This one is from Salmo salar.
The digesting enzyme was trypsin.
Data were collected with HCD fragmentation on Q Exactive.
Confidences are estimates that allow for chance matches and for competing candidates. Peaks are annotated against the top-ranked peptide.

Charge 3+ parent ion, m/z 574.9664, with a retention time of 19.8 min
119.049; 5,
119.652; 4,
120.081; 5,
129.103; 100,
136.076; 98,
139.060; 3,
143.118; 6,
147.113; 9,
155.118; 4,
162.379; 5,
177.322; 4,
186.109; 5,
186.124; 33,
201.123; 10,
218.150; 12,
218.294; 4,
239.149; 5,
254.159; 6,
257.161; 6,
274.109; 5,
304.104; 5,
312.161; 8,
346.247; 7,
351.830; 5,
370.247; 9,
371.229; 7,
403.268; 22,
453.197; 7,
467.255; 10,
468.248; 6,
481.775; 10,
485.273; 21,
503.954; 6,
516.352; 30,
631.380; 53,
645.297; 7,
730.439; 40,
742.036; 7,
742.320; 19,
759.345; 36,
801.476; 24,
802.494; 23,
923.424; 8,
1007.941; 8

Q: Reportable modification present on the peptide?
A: Yes. What should be reported: carbamidomethylation on C5.

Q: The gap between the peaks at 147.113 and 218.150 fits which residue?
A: gap=71.037; residue=alanine (A); residue mass=71.037

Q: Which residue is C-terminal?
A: Lysine (K).

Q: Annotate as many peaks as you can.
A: y1+ +K at 147.11, y2+ +A at 218.15, y3+ +K at 346.25, y4+ +G at 403.27, y5+ +L at 516.35, y6+ +D at 631.38, y7+ +V at 730.44, y8+ +A at 801.48, b3+ +KLE at 371.23, b4+ +N at 485.27, b5+ +C(cam) at 645.30, b6+ +N at 759.35, y1-H2O+ at 129.10, y2-NH3+ at 201.12, b4-H2O+ at 467.26, b4-NH3+ at 468.25, b6-NH3+ at 742.32, b7-NH3++ at 453.20, GK internal at 186.12, GKA internal at 257.16, LGKA internal at 370.25, immonium Y at 136.08

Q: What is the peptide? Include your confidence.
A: KLENC(cam)NYAVDLGKAK
How sure: 99%

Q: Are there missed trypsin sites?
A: No cut occurred after K1 and K13, so the count is 2.

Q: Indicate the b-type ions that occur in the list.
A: b3, b4, b5 and b6.